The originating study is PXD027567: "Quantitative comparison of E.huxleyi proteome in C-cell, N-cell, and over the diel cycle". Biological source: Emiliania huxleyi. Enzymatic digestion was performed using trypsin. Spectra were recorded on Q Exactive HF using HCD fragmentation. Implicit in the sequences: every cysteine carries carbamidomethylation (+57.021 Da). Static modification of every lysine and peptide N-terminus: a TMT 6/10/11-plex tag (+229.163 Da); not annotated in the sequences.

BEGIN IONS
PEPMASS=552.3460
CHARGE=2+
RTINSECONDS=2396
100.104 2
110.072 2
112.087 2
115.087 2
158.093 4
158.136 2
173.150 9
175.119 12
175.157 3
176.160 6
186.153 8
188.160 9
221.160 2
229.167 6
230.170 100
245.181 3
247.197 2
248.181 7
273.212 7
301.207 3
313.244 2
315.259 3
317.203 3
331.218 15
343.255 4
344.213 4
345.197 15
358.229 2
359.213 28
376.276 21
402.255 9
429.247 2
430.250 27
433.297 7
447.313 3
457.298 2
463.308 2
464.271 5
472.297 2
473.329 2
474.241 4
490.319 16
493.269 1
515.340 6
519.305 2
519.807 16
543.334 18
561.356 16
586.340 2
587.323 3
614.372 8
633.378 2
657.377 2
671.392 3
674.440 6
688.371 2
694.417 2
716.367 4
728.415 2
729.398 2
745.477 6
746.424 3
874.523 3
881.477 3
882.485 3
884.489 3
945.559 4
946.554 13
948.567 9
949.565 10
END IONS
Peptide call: EALAGGK
Reliability: near certain
Error: +2.0 ppm | Bonds covered: 6 of 6 | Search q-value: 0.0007 | Order not shown by the fragments: none
Peaks accounted for: tag ion at 230.170 | a(1) at 331.218 | b(1) at 359.213 | y(1) at 376.276 | a(2) at 402.255 | b(2) at 430.250 | y(2) at 433.297 | y(3) at 490.319 | a(3) at 515.340 | b(3) at 543.334 | y(4) at 561.356 | b(4) at 614.372 | b(5) at 671.392 | y(5) at 674.440 | b(6) at 728.415 | y(6) at 745.477